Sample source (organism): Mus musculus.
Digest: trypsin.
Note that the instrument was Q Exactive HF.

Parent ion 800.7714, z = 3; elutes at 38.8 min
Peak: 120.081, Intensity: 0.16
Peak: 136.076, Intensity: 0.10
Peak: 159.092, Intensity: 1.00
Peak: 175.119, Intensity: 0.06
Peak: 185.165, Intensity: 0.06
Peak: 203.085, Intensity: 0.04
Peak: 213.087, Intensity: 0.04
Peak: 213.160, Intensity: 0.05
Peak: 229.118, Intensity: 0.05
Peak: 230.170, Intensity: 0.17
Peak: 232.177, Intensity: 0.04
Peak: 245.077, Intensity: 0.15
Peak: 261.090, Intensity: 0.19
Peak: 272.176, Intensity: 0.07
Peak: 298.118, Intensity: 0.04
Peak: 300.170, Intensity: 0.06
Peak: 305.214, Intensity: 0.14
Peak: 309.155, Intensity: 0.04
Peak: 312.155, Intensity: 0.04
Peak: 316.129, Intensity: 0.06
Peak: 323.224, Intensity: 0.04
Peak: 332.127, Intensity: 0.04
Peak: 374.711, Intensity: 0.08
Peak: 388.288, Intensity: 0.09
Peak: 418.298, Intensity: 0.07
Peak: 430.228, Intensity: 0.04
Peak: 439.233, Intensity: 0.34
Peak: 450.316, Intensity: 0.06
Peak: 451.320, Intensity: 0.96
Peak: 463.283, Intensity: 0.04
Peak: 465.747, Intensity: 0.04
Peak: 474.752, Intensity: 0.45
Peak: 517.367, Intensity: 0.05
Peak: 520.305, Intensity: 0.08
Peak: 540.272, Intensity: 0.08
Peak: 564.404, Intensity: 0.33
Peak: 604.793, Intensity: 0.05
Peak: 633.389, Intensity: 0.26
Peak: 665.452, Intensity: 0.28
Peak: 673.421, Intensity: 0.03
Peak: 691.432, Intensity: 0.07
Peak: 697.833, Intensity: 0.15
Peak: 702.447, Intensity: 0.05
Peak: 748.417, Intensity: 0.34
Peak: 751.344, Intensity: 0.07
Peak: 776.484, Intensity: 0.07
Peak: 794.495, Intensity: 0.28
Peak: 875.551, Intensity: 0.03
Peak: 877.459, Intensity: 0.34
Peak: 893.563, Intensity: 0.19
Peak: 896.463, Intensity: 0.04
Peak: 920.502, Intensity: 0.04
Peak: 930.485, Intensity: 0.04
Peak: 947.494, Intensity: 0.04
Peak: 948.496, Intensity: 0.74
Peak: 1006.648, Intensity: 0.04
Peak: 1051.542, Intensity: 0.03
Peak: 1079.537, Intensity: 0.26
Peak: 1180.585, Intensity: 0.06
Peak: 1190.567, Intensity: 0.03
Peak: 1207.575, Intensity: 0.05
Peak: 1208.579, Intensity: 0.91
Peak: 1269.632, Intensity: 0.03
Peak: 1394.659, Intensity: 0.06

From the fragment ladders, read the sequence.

The precursor, m/z 800.7714 with charge state 3+, has neutral mass 2399.292 Da.

The y-ion series, read from the C-terminus, with a start of 19.018 (water plus a proton):
y1 451.320: +432.302 = K(+304.21)
y2 564.404: +113.084 = L/I
y3 665.452: +101.048 = T
y4 794.495: +129.043 = E
y5 893.563: +99.068 = V
y6 1006.648: +113.085 = L/I
Subtracting the last y ion from MH+: 1393.65 = a gap that this step does not resolve

b series (read from the N-terminus; start 1.007, a proton):
b2 463.283: +462.276 = a gap that fits A + S, or G + T, after taking off the terminal +304.21 (order open)
b3 520.305: +57.022 = G
b4 633.389: +113.084 = L/I
b5 748.417: +115.028 = D
b6 877.459: +129.042 = E
b7 948.496: +71.037 = A
b8 1079.537: +131.041 = M
b9 1208.579: +129.042 = E
b10 1394.659: +186.080 = W

So far the sequence reads (462.276 Da)GLDEAMEWLVETLK[+304.2071], with masses in place of the unread parts. Leu and Ile weigh the same, so both are written L.

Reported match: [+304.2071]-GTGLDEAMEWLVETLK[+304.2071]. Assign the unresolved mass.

- [+304.2071]-GT: calculated 462.276, observed 462.276
The peptide's calculated mass is 2399.290 Da.

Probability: 0.99
Fragment matches: 451.320 (y1 +K[+304.2071]) | 564.404 (y2 +L) | 665.452 (y3 +T) | 794.495 (y4 +E) | 893.563 (y5 +V) | 1006.648 (y6 +L) | 463.283 (b2 +[+304.2071]-GT) | 520.305 (b3 +G) | 633.389 (b4 +L) | 748.417 (b5 +D) | 877.459 (b6 +E) | 948.496 (b7 +A) | 1079.537 (b8 +M) | 1208.579 (b9 +E) | 1394.659 (b10 +W) | 776.484 (y4-H2O) | 875.551 (y5-H2O) | 930.485 (b7-H2O) | 1190.567 (b9-H2O) | 920.502 (a7) | 1051.542 (a8) | 1180.585 (a9) | 185.165 (internal LV-CO) | 203.085 (internal AM) | 213.160 (internal LV) | 229.118 (internal LD) | 245.077 (internal DE) | 261.090 (internal ME) | 272.176 (internal WL-CO) | 298.118 (internal EW-H2O) | 300.170 (internal WL) | 316.129 (internal EW) | 332.127 (internal EAM) | 159.092 (Imm-W) | 305.214 (whole tag)